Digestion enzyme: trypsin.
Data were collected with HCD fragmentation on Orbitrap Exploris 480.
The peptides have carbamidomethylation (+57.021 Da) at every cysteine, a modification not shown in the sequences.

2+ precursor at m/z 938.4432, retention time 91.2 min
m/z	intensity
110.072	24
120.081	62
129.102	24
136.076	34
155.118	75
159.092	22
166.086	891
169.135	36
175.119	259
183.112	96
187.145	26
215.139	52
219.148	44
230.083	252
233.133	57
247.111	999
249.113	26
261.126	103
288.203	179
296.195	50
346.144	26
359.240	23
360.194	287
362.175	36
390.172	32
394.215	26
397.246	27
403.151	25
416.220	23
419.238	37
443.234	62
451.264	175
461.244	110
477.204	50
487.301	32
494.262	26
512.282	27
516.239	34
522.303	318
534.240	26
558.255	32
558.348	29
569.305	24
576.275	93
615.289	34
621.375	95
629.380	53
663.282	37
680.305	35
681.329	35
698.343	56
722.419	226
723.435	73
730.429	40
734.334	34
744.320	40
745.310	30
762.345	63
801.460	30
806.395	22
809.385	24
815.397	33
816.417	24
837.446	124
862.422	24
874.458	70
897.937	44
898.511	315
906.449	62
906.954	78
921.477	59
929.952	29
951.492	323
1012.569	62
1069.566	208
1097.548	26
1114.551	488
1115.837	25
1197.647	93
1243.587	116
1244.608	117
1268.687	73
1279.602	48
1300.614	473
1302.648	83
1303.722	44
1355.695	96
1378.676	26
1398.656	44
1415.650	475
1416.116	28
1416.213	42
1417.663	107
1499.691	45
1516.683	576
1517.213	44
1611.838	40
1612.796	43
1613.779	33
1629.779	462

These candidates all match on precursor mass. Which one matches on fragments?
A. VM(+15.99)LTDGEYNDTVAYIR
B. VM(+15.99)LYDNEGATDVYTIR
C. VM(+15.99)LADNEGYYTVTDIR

The answer is A, VM(+15.99)LTDGEYNDTVAYIR. Match counts for b and y ions: 20 for A, 7 for B and 7 for C.

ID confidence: 0.99
Fragment assignments: 247.111 b2, 1516.683 y13, 1114.551 y9, 1415.650 y12, 1300.614 y11, 1629.779 y14, 951.492 y8, 522.303 y4, 360.194 b3, 175.119 y1, 722.419 y6, 288.203 y2, 451.264 y3, 837.446 y7, 1243.587 y10, 461.244 b4, 261.126 internal-M(+15.99)L, 183.112 b2-CH4SO, 621.375 y5, 576.275 b5, 906.954 precursor-CH4SO(2+) iso1, 762.345 b7, 906.449 precursor-CH4SO(2+), 443.234 b4-H2O, 233.133 internal-M(+15.99)L-CO, 215.139 internal-LT, 477.204 internal-M(+15.99)LTD, 296.195 b3-CH4SO, 1499.691 y13-NH3, 744.320 b7-H2O, 362.175 internal-M(+15.99)LT, 734.334 a7, 136.076 Y immonium, 615.289 b6-H2O, 815.397 y14(2+), 558.255 b5-H2O, 397.246 b4-CH4SO, 187.145 internal-LT-CO, 806.395 y14-H2O(2+)